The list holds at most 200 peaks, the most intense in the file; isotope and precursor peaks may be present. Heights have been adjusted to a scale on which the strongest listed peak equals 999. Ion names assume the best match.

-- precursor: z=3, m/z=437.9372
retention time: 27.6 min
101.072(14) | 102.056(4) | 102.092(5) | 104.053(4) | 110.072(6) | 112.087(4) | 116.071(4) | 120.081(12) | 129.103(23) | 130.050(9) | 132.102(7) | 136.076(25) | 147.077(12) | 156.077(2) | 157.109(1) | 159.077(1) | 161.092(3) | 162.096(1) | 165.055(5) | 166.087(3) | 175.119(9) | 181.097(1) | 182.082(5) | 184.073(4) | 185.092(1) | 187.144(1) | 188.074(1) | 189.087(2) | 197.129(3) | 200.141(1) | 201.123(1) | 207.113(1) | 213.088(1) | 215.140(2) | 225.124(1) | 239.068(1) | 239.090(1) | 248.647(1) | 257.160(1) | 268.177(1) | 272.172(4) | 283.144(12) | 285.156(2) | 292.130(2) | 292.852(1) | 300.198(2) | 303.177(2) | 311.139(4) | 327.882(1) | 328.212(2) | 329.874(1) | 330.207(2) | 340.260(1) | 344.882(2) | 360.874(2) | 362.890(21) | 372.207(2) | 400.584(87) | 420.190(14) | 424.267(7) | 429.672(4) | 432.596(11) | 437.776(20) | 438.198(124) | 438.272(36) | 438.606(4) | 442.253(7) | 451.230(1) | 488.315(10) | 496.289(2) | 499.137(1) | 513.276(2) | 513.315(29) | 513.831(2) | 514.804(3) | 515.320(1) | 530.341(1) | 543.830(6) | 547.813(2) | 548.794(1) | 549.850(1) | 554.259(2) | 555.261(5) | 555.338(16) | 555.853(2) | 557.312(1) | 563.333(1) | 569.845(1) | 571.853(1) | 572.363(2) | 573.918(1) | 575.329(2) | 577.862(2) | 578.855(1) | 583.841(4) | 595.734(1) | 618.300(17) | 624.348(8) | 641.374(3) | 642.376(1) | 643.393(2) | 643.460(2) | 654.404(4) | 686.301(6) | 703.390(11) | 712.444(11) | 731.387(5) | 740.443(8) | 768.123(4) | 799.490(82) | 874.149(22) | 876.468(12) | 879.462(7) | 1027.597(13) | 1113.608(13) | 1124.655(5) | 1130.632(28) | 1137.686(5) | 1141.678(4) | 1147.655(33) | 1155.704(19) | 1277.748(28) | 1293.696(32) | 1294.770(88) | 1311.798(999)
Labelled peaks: 175.119 -> y1 +R, 303.177 -> y2 +Q, 572.363 -> y4 +IR, 799.490 -> y6 +QV, 1027.597 -> y8 +LD, 513.315 -> b4, 257.160 -> b4^2, 641.374 -> b5 +Q, 740.443 -> b6 +V, 1137.686 -> b9 +IRQ, 157.109 -> y1-H2O, 442.253 -> y3-NH3, 555.338 -> y4-NH3, 654.404 -> y5-NH3, 583.841 -> y9-NH3^2, 268.177 -> b2-NH3, 496.289 -> b4-NH3, 248.647 -> b4-NH3^2, 624.348 -> b5-NH3, 712.444 -> a6, 1311.798 -> precursor, 101.072 -> immonium Q, 112.087 -> immonium R-NH3, 642.376 -> b5+i
Potential peptides: {"KRLDQVIRQR": 0.60, "other": 0.40}

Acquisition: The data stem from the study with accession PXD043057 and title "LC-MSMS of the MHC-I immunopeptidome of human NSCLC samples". The sample under study is from Homo sapiens. Protease treatment was omitted before the peptides were measured. Mass spectrometer: orbitrap.